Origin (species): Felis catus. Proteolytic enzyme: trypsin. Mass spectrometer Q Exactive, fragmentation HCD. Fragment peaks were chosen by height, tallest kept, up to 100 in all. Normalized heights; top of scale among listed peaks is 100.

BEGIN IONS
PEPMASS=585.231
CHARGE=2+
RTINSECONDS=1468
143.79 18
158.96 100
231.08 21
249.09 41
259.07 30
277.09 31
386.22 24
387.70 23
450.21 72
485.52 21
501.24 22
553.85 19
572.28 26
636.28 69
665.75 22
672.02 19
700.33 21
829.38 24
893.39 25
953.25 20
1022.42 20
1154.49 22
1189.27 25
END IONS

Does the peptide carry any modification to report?
Yes (oxidation on M1 and oxidation on M8).

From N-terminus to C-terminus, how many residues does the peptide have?
9 residues long.

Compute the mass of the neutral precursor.
Taking the proton mass 1.00728 off the m/z and then multiplying by 2 gives 1168.447 Da.

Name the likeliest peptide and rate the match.
M[Oxidation]EEQADQM[Oxidation]R
Confidence in the match: 0.95
Next best: none close

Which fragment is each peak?
450.21 is y3, 636.28 is y5, 893.39 is y7, 1022.42 is y8, 277.09 is b2, 386.22 is y3-CH4SO, 501.24 is y4-CH4SO, 572.28 is y5-CH4SO, 700.33 is y6-CH4SO, 829.38 is y7-CH4SO, 259.07 is b2-H2O, 249.09 is a2

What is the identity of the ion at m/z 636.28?
The ion y5 gives the peak at m/z 636.28; it corresponds to the last 5 residues (ADQMR), charge 1+.

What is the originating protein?
Apolipoprotein E (NOP53, A0ABI7Y5R7), residues 463 to 471.